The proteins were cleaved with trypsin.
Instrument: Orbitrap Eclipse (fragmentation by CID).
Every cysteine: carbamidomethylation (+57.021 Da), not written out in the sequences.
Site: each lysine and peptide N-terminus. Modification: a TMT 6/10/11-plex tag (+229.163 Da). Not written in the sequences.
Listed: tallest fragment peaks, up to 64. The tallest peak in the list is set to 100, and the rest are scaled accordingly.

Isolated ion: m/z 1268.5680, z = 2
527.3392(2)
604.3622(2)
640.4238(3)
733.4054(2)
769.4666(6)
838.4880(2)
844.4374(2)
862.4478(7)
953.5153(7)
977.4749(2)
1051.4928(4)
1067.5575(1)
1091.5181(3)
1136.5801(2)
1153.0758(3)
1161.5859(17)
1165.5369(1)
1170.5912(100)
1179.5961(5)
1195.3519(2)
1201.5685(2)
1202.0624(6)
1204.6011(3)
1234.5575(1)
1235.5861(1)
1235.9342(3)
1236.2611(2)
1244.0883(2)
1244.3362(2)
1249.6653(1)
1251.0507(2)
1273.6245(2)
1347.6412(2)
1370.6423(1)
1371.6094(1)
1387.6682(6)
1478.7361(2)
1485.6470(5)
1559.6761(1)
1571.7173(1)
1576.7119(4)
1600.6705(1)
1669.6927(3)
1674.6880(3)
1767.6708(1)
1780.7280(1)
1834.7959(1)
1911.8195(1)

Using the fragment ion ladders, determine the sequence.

The uncharged mass of the precursor at m/z 1268.5680 (2+) is 2535.121 Da.

y series, C-terminal end first, starting from the mass of water plus a proton (19.018):
y? 604.3622: +585.3444 = a stretch of undetermined residues
y? 733.4054: +129.0432 = E
y? 862.4478: +129.0424 = E
y? 977.4749: +115.0271 = D
y? 1091.5181: +114.0432 = N
y? 1204.6011: +113.0830 = L/I
y? 1371.6094: +167.0083 = S(+79.97)
y? 1485.6470: +114.0376 = N
y? 1600.6705: +115.0235 = D
y? 1767.6708: +167.0003 = S(+79.97)
Remainder from the last y ion to MH+: 768.46 = a stretch of undetermined residues

The b-ion series, read from the N-terminus, with a start of 1.007 (one proton):
b? 527.3392: +526.3319 = a stretch of undetermined residues
b? 640.4238: +113.0846 = L/I
b? 769.4666: +129.0428 = E
b? 1051.4928: +282.0262 = a stretch of undetermined residues
b? 1165.5369: +114.0441 = N
b? 1674.6880: +509.1511 = a stretch of undetermined residues

What the steps support is (526.3319 Da)LES(ph)DNS(ph)LNDEE(585.3444 Da); they leave the rest open. Each L may be isoleucine.

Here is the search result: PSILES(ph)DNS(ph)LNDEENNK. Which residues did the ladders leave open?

Gap 526.3319 -> (tmt)-PSI (526.332)
Gap 585.3444 -> NNK(tmt) (585.344)
Peptide mass: 2535.118 Da (calculated).

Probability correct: 99%
Fragment annotation: y(3)+ +NNK at 604.3622, y(4)+ +E at 733.4054, y(5)+ +E at 862.4478, y(6)+ +D at 977.4749, y(7)+ +N at 1091.5181, y(8)+ +L at 1204.6011, y(9)+ +S(ph) at 1371.6094, y(10)+ +N at 1485.6470, y(11)+ +D at 1600.6705, y(12)+ +S(ph) at 1767.6708, b(3)+ +PSI at 527.3392, b(4)+ +L at 640.4238, b(5)+ +E at 769.4666, b(7)+ +S(ph)D at 1051.4928, b(8)+ +N at 1165.5369, b(12)+ at 1674.6880, y(5)-H2O+ at 844.4374, y(9)-H3PO4+ at 1273.6245, y(10)-H3PO4+ at 1387.6682, y(12)-H3PO4+ at 1669.6927, y(14)-H3PO4+ at 1911.8195, b(6)-H3PO4+ at 838.4880, b(7)-H3PO4+ at 953.5153, b(8)-H3PO4+ at 1067.5575, b(9)-H3PO4+ at 1234.5575, b(10)-H3PO4+ at 1347.6412, b(12)-H3PO4+ at 1576.7119, b(14)-H3PO4+ at 1834.7959